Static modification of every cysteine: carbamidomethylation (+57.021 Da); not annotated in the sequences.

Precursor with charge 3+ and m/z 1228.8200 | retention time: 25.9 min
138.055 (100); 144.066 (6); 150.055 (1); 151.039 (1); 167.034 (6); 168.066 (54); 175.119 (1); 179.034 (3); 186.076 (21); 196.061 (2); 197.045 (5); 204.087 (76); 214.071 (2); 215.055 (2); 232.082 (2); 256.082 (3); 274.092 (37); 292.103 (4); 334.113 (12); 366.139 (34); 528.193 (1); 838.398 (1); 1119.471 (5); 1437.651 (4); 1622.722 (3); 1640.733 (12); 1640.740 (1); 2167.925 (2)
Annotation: none made
Candidate: not identified
Neutral mass: 3683.438 Da

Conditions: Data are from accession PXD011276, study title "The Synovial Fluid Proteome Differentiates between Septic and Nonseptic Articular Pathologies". Species sampled: Equus caballus. Sample conditions: material: synovial fluid; health: osteoarthritis; extract: ProteoMiner low-abundance protein enrichment, on-bead tryptic digest. Digestion enzyme: trypsin. Measured on Q Exactive.